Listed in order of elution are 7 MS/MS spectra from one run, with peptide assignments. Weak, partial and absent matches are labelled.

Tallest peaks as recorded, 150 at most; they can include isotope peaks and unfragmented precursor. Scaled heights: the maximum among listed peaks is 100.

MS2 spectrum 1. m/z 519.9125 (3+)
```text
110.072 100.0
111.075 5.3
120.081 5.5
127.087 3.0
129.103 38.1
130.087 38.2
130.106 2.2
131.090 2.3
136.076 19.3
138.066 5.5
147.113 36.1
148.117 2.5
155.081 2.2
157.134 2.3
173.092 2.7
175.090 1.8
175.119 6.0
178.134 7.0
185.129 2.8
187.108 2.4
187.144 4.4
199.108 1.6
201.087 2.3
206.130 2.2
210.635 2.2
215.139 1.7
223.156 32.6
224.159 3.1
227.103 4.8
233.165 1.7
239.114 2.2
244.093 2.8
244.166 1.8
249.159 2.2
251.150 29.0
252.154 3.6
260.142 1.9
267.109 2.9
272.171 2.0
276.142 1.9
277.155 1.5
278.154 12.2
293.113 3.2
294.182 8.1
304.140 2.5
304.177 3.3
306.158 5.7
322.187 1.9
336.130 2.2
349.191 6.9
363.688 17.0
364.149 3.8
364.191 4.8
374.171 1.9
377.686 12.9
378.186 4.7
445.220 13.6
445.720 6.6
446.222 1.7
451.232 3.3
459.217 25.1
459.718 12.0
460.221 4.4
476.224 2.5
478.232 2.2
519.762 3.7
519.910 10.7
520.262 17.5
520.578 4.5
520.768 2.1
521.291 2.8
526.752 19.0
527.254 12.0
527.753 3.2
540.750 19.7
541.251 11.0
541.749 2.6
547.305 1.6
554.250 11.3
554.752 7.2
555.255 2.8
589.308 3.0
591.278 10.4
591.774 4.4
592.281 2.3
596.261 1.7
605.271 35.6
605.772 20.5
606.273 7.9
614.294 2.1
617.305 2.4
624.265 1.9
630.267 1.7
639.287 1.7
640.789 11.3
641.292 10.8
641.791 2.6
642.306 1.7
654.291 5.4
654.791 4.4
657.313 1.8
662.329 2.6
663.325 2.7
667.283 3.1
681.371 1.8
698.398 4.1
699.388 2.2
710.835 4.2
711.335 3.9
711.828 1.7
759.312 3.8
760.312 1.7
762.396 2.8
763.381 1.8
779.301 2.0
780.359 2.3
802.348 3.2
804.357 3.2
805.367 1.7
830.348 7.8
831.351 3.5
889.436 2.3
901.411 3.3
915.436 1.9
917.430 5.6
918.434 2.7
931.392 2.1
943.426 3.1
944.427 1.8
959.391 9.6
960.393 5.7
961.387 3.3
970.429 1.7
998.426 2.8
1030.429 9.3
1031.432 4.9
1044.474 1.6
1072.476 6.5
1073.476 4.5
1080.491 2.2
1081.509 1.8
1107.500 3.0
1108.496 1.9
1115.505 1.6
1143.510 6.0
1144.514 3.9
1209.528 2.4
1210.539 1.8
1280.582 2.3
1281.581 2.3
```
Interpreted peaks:
Imm-H: 110.07
Imm-H+i: 111.08
y_1-H2O: 129.10
y_1-NH3: 130.09
y_1-H2O+i: 130.11
y_1-NH3+i: 131.09
Imm-Y: 136.08
y_1: 147.11
y_1+i: 148.12
LA-CO internal: 157.13
AE-CO internal: 173.09
LA internal: 185.13
AE internal: 201.09
a_2: 223.16
a_2+i: 224.16
EH-CO internal: 239.11
b_2: 251.15
b_2+i: 252.15
y_2-H2O: 260.14
EH internal: 267.11
y_2: 278.15
YE internal: 293.11
HS[-18.0106]P internal: 304.14
b_3-H2O: 304.18
b_3: 322.19
EHS[-18.0106] internal: 336.13
y_3: 349.19
YEA internal: 364.15
b_7²⁺: 377.69
b_7²⁺+i: 378.19
b_4: 451.23
b_8²⁺: 459.22
b_8²⁺+i: 459.72
y_4-H2O: 460.22
y_4: 478.23
precursor³⁺: 519.91
b_9²⁺: 540.75
b_9²⁺+i: 541.25
b_9²⁺+2i: 541.75
y_9²⁺: 554.25
y_9²⁺+i: 554.75
y_9²⁺+2i: 555.26
b_10-H2O²⁺: 596.26
b_10²⁺: 605.27
b_10²⁺+i: 605.77
b_10²⁺+2i: 606.27
y_5-NH3: 624.27
b_11²⁺: 640.79
b_11²⁺+i: 641.29
b_11²⁺+2i: 641.79
y_11²⁺: 654.29
y_11²⁺+i: 654.79
b_6: 657.31
y_12²⁺: 710.84
y_12²⁺+i: 711.34
y_6: 804.36
y_6+i: 805.37
a_8: 889.44
y_7: 901.41
b_8: 917.43
b_8+i: 918.43
y_8: 970.43
b_9: 1080.49
y_9: 1107.50
y_9+i: 1108.50
b_10: 1209.53
b_10+i: 1210.54
b_11: 1280.58
b_11+i: 1281.58
First choice: HLAEHS[-18.0106]PYYEAMK, probability 0.90
Intensity explained: 65%
Protein: Heat shock protein 75 kDa, mitochondrial (TRAP1, Q12931)
Taxon: Homo sapiens

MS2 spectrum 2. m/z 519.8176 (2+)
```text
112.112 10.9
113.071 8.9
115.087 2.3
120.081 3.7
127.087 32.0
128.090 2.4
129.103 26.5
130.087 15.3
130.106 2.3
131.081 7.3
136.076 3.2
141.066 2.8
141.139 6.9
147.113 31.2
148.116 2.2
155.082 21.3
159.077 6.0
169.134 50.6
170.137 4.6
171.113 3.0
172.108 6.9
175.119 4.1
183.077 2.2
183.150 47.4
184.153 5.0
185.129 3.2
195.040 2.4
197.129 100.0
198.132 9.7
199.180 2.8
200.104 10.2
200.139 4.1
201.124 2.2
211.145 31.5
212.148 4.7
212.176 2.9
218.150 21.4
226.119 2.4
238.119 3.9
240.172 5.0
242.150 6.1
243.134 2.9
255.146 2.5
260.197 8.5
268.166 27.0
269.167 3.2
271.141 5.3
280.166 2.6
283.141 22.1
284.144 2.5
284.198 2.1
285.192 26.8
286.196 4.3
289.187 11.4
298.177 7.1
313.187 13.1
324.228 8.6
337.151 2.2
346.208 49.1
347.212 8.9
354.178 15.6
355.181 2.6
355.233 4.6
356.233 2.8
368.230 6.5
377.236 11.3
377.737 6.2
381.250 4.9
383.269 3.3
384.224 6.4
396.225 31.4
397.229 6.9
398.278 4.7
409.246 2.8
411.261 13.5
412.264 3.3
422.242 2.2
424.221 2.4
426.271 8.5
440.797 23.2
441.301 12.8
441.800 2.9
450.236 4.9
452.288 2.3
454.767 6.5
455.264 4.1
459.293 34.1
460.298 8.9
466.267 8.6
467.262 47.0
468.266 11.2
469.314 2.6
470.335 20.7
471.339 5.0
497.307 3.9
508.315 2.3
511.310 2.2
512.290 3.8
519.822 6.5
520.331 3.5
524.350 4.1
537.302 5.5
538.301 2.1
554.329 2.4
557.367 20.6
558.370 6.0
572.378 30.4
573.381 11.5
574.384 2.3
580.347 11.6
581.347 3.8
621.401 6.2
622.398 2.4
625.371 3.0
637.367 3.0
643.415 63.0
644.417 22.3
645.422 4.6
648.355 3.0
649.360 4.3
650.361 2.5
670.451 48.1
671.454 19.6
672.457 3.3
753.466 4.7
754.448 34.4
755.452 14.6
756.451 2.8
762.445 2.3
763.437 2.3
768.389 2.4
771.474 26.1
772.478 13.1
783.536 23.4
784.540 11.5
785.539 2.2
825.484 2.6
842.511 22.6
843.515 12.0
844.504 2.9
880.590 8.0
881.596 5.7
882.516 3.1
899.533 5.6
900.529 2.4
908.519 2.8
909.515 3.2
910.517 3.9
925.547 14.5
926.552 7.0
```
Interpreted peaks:
a_1: 112.11
y_1-H2O: 129.10
y_1-NH3: 130.09
y_1-H2O+i: 130.11
y_1: 147.11
y_1+i: 148.12
a_2: 169.13
a_2+i: 170.14
LG internal: 171.11
AQ-CO internal: 172.11
AL internal: 185.13
b_2: 197.13
b_2+i: 198.13
AQ internal: 200.10
y_2-H2O: 200.14
y_2-NH3: 201.12
y_2: 218.15
a_3: 240.17
LGA internal: 242.15
b_3: 268.17
b_3+i: 269.17
AQA internal: 271.14
LLG internal: 284.20
y_3: 289.19
QAL internal: 313.19
y_4: 346.21
y_4+i: 347.21
ALLG internal: 355.23
a_4: 368.23
AQAL internal: 384.22
b_4: 396.23
b_4+i: 397.23
QALL internal: 426.27
b_5-NH3: 450.24
y_5: 459.29
y_5+i: 460.30
b_5: 467.26
b_5+i: 468.27
precursor-NH3²⁺: 511.31
precursor²⁺: 519.82
y_6: 572.38
y_6+i: 573.38
y_6+2i: 574.38
b_6: 580.35
b_6+i: 581.35
y_7: 643.42
y_7+i: 644.42
y_7+2i: 645.42
y_8-NH3: 754.45
y_8-NH3+i: 755.45
y_8-NH3+2i: 756.45
y_8: 771.47
y_8+i: 772.48
y_9-NH3: 825.48
y_9: 842.51
y_9+i: 843.52
y_10: 899.53
y_10+i: 900.53
First choice: [+26.0157]-LGAQALLGAAK, probability 0.85 or none of these, probability 0.15
Intensity explained: 56%

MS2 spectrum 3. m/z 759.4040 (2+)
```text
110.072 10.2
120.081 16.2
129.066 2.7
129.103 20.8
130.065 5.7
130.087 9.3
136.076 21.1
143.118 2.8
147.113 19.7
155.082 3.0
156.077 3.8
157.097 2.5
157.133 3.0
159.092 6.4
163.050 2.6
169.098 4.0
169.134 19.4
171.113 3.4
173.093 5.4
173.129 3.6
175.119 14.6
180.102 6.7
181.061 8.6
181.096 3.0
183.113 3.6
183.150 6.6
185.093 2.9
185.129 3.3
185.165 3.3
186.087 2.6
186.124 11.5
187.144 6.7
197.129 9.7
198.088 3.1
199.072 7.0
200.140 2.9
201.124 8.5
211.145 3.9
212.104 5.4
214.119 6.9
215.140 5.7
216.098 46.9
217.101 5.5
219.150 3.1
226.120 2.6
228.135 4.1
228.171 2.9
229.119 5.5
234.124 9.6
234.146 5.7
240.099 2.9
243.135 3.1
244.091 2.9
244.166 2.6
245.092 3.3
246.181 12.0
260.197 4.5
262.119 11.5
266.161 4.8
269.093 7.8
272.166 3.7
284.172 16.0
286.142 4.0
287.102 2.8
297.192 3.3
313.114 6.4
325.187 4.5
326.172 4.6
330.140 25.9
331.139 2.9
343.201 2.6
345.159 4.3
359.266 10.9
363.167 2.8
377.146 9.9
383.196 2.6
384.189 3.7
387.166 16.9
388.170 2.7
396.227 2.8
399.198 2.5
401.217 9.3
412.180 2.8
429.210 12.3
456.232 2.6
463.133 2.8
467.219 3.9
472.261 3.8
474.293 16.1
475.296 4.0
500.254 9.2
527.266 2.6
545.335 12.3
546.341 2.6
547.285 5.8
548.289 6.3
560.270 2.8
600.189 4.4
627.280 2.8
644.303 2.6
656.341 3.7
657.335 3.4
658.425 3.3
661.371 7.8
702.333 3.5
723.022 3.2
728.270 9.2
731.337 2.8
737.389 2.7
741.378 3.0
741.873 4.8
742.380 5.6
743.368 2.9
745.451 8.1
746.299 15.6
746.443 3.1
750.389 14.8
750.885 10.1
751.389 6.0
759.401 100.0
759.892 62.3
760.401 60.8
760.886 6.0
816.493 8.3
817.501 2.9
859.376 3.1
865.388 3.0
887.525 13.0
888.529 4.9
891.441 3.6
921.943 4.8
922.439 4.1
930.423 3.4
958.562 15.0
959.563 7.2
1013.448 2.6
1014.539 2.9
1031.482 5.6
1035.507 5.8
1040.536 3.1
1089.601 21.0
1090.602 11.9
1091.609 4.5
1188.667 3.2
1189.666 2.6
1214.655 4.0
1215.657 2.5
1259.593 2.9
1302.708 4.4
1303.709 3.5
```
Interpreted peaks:
y_1-H2O: 129.10
y_1-NH3: 130.09
y_1: 147.11
b_2-H2O: 198.09
b_2-NH3: 199.07
AAA internal: 214.12
b_2: 216.10
b_2+i: 217.10
y_2-H2O: 228.17
y_2: 246.18
b_3-NH3: 313.11
b_3: 330.14
AASI internal: 343.20
NVM internal: 345.16
y_3: 359.27
a_4: 401.22
b_4-NH3: 412.18
b_4: 429.21
y_4: 474.29
y_4+i: 475.30
y_5: 545.34
y_5+i: 546.34
y_6: 658.43
b_7: 702.33
y_7: 745.45
precursor-H2O²⁺: 750.39
precursor-H2O²⁺+i: 750.89
precursor-H2O²⁺+2i: 751.39
precursor²⁺: 759.40
y_8: 816.49
y_8+i: 817.50
y_9: 887.53
y_9+i: 888.53
y_10: 958.56
y_10+i: 959.56
y_11: 1089.60
y_11+i: 1090.60
y_11+2i: 1091.61
y_12: 1188.67
y_12+i: 1189.67
y_13: 1302.71
y_13+i: 1303.71
First choice: SQNVMAAASIAN[+0.9840]IVK, probability 0.99
Intensity explained: 42%
Protein: T-complex protein 1 subunit alpha (TCP1, P17987)
Taxon: Homo sapiens

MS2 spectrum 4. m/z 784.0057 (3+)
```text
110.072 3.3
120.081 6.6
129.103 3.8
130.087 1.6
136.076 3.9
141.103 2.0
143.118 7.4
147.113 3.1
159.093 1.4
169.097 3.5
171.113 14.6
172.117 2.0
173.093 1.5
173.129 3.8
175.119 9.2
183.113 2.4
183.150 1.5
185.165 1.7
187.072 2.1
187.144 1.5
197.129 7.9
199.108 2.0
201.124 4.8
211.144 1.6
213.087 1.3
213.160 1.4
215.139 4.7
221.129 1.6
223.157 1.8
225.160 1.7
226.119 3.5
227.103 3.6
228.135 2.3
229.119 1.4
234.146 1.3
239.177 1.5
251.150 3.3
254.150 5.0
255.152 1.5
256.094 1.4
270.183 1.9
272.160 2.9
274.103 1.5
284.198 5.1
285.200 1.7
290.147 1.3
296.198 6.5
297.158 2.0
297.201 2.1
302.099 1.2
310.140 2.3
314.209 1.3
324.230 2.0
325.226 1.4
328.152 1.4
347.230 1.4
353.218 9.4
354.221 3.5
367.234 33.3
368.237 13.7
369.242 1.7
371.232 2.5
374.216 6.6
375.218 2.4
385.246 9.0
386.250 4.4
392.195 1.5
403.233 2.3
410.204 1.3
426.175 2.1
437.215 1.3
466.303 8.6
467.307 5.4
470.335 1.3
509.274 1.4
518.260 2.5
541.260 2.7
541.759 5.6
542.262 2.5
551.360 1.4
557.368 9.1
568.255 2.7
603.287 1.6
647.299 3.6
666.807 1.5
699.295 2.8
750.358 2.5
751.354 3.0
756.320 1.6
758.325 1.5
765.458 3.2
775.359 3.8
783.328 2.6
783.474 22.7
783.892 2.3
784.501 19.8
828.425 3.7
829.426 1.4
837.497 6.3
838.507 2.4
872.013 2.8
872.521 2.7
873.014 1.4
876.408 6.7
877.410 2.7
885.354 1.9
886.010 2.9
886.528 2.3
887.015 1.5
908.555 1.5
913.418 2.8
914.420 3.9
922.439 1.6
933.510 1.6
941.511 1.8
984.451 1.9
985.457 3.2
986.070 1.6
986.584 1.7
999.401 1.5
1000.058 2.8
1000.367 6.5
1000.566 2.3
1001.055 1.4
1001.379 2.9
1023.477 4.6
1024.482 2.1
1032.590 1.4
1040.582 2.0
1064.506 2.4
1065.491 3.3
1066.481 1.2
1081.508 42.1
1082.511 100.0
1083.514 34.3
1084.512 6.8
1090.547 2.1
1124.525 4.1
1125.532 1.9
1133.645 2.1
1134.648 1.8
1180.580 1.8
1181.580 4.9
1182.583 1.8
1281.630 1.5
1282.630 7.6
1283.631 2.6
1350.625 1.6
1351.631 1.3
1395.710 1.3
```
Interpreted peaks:
Imm-H: 110.07
Imm-F: 120.08
y_1: 175.12
a_2: 223.16
b_2: 251.15
y_2: 290.15
y_3: 403.23
b_4: 437.22
y_4: 518.26
b_5: 568.26
y_5: 647.30
y_11-H2O²⁺: 666.81
b_6: 699.30
b_7: 756.32
y_6-NH3: 758.33
y_6: 775.36
y_7: 876.41
y_7+i: 877.41
b_8: 885.35
y_8: 1023.48
y_8+i: 1024.48
y_9: 1124.53
y_9+i: 1125.53
y_11: 1350.63
y_11+i: 1351.63
First choice: HLAN[+0.9840]MMGEDPETFTQEDIDR, probability 0.85 or none of these, probability 0.15
Intensity explained: 11%
Protein: Small ribosomal subunit protein uS9m (MRPS9, P82933)
Taxon: Homo sapiens

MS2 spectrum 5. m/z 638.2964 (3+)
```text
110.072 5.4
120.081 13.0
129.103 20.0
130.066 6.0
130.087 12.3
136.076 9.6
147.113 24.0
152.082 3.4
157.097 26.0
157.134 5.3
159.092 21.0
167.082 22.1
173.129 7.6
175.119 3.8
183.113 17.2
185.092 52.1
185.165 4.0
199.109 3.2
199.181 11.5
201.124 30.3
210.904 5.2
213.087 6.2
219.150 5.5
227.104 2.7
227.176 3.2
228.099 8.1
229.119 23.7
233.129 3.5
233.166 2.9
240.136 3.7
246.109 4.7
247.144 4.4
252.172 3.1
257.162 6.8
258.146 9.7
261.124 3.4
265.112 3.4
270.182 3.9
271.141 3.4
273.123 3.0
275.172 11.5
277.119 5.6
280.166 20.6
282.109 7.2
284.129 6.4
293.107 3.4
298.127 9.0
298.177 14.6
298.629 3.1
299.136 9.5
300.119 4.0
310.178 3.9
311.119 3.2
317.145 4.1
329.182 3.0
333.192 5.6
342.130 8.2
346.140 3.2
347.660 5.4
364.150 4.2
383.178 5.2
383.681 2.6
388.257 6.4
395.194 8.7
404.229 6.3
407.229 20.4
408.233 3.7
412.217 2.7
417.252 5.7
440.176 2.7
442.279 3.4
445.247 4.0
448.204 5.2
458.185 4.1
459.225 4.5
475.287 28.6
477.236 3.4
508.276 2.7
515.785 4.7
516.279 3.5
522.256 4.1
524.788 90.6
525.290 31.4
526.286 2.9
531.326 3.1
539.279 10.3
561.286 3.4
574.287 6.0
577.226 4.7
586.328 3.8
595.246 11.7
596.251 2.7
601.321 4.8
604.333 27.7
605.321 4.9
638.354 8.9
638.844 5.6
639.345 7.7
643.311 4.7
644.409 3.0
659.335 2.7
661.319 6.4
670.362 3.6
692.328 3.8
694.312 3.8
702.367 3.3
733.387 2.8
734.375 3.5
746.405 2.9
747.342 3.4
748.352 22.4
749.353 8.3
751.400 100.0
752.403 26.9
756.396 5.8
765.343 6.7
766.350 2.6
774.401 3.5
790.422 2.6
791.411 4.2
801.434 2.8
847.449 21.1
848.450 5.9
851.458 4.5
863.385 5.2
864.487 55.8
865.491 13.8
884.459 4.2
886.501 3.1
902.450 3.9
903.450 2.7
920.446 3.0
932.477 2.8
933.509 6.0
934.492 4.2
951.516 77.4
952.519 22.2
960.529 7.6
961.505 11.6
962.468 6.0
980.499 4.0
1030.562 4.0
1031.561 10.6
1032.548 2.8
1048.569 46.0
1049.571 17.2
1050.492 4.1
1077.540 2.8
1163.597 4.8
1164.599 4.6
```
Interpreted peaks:
Imm-H: 110.07
Imm-F: 120.08
y_1-H2O: 129.10
y_1-NH3: 130.09
Imm-Y: 136.08
y_1: 147.11
a_1: 152.08
Imm-W: 159.09
b_2-H2O: 293.11
b_4²⁺: 298.13
b_4²⁺+i: 298.63
y_2: 310.18
b_2: 311.12
y_5-H2O²⁺: 317.15
b_5²⁺: 347.66
b_6²⁺: 383.18
b_6²⁺+i: 383.68
y_3: 407.23
y_3+i: 408.23
b_3-H2O: 440.18
b_3: 458.19
y_4: 522.26
b_4-H2O: 577.23
b_4: 595.25
b_4+i: 596.25
b_5: 694.31
b_6-H2O: 747.34
y_6: 748.35
y_6+i: 749.35
b_6: 765.34
b_6+i: 766.35
y_7: 863.39
b_8: 1050.49
First choice: [+42.0106]-HMFHVAWVDPEDPYK, probability 0.50 or none of these, probability 0.50

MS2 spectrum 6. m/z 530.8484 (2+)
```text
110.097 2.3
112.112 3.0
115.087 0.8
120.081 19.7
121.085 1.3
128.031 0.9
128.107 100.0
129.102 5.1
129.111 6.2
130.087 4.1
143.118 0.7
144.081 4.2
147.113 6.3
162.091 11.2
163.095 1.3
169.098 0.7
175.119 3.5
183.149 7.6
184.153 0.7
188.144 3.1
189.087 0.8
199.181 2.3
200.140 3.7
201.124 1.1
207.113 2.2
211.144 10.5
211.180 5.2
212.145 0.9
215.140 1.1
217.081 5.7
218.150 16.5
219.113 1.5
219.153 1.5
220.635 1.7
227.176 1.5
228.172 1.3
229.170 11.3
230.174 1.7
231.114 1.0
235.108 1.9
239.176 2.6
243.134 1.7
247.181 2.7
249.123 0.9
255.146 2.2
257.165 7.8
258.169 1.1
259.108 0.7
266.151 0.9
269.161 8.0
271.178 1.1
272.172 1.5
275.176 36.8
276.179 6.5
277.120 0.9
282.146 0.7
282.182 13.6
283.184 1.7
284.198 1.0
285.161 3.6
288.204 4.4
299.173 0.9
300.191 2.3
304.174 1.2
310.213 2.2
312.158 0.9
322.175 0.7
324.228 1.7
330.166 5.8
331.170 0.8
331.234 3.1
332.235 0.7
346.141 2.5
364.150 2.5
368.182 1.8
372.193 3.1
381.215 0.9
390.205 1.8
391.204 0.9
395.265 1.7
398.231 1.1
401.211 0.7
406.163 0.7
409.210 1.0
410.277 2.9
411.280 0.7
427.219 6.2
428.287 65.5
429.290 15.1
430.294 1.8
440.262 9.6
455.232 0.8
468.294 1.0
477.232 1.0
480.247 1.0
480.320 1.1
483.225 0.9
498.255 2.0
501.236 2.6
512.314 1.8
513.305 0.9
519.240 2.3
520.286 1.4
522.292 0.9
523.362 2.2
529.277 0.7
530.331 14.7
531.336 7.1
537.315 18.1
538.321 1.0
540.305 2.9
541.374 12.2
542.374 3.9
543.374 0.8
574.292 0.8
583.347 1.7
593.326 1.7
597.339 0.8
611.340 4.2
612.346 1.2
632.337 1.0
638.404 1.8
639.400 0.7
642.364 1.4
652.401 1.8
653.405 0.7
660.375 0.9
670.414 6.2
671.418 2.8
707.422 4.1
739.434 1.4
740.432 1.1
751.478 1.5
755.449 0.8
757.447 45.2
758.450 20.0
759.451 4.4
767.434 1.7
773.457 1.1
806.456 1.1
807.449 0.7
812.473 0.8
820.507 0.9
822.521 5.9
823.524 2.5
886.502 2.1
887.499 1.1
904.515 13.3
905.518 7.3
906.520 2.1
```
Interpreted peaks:
y_1: 175.12
a_2: 211.18
b_2: 239.18
y_2-NH3: 255.15
y_2: 272.17
b_3: 310.21
y_4: 468.29
b_5: 480.32
y_6: 638.40
y_7: 751.48
y_8: 822.52
y_8+i: 823.52
First choice: [+26.0157]-VIALGLPVPR, probability 0.40 or none of these, probability 0.60

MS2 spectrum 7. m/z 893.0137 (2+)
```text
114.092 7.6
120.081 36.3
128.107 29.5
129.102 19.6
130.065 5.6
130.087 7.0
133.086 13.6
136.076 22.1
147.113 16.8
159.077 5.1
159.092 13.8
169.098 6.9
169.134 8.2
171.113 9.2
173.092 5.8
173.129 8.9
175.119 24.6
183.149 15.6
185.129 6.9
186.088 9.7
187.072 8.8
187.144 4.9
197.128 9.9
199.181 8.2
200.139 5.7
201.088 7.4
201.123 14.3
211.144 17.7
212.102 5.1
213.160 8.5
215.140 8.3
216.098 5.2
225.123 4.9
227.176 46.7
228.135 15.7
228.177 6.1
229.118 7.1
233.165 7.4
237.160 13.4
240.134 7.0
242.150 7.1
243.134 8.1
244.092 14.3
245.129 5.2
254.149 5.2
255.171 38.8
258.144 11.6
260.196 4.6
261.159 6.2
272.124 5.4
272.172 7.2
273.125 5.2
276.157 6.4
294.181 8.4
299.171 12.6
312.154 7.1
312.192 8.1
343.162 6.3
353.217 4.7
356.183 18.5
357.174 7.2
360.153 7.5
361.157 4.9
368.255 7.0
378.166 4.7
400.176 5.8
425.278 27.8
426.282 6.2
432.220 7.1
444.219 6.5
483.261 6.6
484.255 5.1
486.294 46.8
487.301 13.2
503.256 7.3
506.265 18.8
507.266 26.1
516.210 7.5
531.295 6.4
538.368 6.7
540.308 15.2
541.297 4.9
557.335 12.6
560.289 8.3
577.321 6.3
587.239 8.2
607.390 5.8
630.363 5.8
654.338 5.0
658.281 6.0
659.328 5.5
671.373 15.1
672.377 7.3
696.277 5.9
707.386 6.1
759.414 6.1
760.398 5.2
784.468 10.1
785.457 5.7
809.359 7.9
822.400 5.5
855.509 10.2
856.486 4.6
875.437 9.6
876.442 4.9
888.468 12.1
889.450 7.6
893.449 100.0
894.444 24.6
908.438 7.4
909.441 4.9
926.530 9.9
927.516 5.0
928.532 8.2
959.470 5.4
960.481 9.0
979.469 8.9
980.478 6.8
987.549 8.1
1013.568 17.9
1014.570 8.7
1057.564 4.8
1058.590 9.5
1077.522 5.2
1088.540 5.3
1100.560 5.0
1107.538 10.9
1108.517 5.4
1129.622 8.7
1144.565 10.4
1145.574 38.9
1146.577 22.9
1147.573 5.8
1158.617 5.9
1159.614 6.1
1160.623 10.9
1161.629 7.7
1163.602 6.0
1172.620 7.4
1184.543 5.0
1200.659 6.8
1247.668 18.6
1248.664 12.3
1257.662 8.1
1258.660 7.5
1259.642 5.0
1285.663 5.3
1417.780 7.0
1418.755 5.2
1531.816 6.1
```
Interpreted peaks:
Imm-F: 120.08
a_1: 128.11
y_1-H2O: 129.10
y_1-NH3: 130.09
y_1: 147.11
a_2: 227.18
a_2+i: 228.18
b_2-H2O: 237.16
b_2: 255.17
y_2-H2O: 258.14
y_2: 276.16
ALN internal: 299.17
b_3: 368.26
b_4: 425.28
b_4+i: 426.28
y_4: 486.29
y_4+i: 487.30
b_5: 538.37
y_5-NH3: 540.31
y_5: 557.34
b_6-H2O: 607.39
y_6-NH3: 654.34
y_6: 671.37
y_6+i: 672.38
y_7: 784.47
y_8: 855.51
y_9: 926.53
y_10: 1013.57
y_10+i: 1014.57
y_11: 1160.62
y_11+i: 1161.63
y_12: 1247.67
y_12+i: 1248.66
y_14: 1417.78
First choice: [+42.0106]-LVLGLSFSAALNAPIEK, probability 0.85 or none of these, probability 0.15
Intensity explained: 33%
Protein: Methylcrotonoyl-CoA carboxylase beta chain, mitochondrial (MCCC2, Q9HCC0)
Taxon: Homo sapiens

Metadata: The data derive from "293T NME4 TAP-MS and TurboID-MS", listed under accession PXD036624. Species sampled: Homo sapiens. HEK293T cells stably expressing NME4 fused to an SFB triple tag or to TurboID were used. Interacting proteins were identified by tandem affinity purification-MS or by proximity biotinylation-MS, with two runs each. Recorded for this sample: strain: HEK293T; material: cells; treatment: bait: NME4. The digest was prepared with trypsin. The peptide ions were fragmented by HCD; the mass spectrometer was Q Exactive HF.